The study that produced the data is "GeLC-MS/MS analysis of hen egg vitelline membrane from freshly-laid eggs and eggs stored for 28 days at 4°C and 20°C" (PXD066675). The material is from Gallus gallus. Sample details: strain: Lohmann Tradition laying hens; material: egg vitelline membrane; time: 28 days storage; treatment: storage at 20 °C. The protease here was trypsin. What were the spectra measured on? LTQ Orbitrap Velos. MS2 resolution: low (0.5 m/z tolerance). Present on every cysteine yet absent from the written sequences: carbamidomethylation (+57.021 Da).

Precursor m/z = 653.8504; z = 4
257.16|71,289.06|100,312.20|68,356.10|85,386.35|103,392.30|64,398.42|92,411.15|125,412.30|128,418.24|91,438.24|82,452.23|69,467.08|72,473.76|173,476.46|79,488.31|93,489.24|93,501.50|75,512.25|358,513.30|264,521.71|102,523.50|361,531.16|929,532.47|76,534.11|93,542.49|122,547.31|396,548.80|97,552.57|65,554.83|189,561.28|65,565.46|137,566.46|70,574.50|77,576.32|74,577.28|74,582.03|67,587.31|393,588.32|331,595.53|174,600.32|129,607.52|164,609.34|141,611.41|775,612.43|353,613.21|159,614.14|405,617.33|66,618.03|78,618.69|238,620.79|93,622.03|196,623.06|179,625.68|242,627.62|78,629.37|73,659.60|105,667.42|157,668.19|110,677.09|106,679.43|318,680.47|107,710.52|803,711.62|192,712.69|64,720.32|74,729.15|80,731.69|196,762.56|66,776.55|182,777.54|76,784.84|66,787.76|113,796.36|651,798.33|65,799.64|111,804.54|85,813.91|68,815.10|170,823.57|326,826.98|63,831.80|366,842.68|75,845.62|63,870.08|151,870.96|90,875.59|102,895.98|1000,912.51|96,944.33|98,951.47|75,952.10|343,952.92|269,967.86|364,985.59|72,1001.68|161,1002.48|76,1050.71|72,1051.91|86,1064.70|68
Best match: RAVAGSHPVAVQCQEAQLVVTVHR [very strong]
PTMs: only the fixed ones | Error: -1.5 ppm | Bonds covered: 16 of 23 | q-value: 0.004 | Source protein: Zona pellucida sperm-binding protein 3 (ZP3, P79762) | Location: 46-69 | Measured neutral mass: 2611.372 Da | Termini: one end was not made by the enzyme | Order not shown by the fragments: R1-A4, G5-S6, A10-Q12, H23-R24
Peak labels: 312.20 (y2); 398.42 (b4); 411.15 (y3); 412.30 (y7++); 438.24 (b9++ or b5-NH3); 476.46 (y8++); 512.25 (y4); 523.50 (b11++ or y13+++); 531.16 (b15+++); 542.49 (b6); 587.31 (b12++); 611.41 (y5); 612.43 (y5 isotope); 667.42 (b13++); 679.43 (b7); 680.47 (b7 isotope); 710.52 (y6); 711.62 (y6 isotope); 731.69 (b14++); 776.55 (b8); 777.54 (b8 isotope); 796.36 (b15++); 823.57 (y7); 831.80 (b16++); 875.59 (b9); 952.10 (b18++); 967.86 (y17++); 1001.68 (b19++)